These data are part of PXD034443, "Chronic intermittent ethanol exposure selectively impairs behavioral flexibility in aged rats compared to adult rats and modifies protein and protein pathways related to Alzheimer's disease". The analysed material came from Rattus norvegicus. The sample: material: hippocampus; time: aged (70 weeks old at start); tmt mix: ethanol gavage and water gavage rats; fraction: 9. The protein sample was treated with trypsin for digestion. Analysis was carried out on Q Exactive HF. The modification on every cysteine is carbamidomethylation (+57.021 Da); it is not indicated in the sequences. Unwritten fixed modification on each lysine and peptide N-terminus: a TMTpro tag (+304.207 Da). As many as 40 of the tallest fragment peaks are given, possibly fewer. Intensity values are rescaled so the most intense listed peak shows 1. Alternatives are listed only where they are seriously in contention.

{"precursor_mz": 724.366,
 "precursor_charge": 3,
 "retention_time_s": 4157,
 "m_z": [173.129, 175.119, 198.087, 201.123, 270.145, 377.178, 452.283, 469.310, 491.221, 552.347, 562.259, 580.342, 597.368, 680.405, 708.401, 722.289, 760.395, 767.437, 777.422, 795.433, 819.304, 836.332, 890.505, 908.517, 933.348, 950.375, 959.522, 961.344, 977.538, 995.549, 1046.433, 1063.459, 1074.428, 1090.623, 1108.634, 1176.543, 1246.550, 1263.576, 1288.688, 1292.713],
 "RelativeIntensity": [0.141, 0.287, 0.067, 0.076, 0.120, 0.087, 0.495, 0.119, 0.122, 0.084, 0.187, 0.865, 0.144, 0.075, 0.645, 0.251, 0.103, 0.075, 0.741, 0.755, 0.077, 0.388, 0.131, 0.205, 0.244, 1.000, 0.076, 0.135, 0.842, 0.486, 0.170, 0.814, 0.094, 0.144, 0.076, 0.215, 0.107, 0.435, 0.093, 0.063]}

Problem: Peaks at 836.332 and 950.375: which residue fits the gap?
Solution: Gap 114.043: asparagine (N), residue mass 114.043.

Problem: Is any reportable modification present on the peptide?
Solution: No modifications to list.

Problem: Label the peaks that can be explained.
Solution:
175.12: y1
377.18: y3
491.22: y4
562.26: y5
722.29: y6
836.33: y7
950.38: y8
1063.46: y9
1176.54: y10
1263.58: y11
452.28: b1
580.34: b2
708.40: b3
795.43: b4
908.52: b5
995.55: b6
1108.63: b7
819.30: y7-NH3
933.35: y8-NH3
1046.43: y9-NH3
1246.55: y11-NH3
777.42: b4-H2O
890.51: b5-H2O
977.54: b6-H2O
1090.62: b7-H2O
552.35: a2
680.41: a3
767.44: a4
173.13: internal-SL-CO
201.12: internal-SL

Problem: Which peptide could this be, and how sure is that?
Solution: {"FQQSLSIINNCANSDR": 0.99}

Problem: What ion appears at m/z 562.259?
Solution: Peak m/z 562.259 -> y5: the last 5 residues (ANSDR), charge 1+.

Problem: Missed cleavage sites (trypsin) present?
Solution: None.